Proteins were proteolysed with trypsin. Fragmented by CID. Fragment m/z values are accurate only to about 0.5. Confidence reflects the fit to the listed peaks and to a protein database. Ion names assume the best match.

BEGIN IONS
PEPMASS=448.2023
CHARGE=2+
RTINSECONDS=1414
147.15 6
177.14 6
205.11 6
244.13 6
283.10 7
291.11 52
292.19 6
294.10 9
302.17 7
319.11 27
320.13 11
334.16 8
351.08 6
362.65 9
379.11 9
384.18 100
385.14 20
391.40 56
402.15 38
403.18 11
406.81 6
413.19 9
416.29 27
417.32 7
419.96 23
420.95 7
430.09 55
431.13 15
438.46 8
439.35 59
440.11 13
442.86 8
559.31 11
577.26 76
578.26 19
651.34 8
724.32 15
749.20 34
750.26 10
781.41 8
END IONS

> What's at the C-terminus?
It is lysine (K).

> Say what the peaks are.
y1 +K	147.15
y2 +M[+15.9949]	294.10
y3 +G	351.08
y5 +EP	577.26
y6 +F	724.32
y6^2	362.65
y7 +G	781.41
y7^2	391.40
y8^2 +G	419.96
b4	319.11
b8	749.20
y3-NH3	334.16
y5-H2O	559.31
prec-H2O^2	439.35
y5 13C	578.26
b8 13C	750.26

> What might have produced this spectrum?
GGGFEPGM[+15.9949]K (confidence 99%)

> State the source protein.
Peptidyl-prolyl cis-trans isomerase B (ppiB, P23869), residues 52 to 60.